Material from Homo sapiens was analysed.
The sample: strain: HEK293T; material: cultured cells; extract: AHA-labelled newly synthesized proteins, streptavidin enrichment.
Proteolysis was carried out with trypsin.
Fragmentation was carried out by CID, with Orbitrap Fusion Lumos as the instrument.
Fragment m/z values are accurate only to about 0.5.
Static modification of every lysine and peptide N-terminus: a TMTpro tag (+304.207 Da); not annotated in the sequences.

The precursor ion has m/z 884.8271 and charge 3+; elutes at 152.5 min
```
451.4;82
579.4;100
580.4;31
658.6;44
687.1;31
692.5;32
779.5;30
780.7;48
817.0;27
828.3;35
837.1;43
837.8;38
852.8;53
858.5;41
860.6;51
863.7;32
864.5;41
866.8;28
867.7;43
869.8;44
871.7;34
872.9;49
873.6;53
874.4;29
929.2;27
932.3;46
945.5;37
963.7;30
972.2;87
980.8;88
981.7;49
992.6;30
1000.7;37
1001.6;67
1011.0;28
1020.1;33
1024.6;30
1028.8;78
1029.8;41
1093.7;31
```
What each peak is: y1 at 451.4; y2 at 579.4; y3 at 692.5; y4 at 779.5; y6 at 980.8; y7 at 1093.7; b6 at 1001.6; b9^2 at 658.6; b11^2 at 780.7; b12^2 at 837.1; y6-17 at 963.7; y2 13C at 580.4; y6 13C at 981.7
Best hit: NLDQLLSNLEDLSNSIQK (strong)
Formula: C102[13C]14H196N26[15N]4O39 | Calculated monoisotopic mass: 2651.4627 Da | Error: -1.2 ppm | Bonds covered: 8 of 17 | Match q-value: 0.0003 | Observed mass: 2651.459 Da | Order not fixed by the main ion series: N1-L6, S7-L9, E10-D11, S13-N14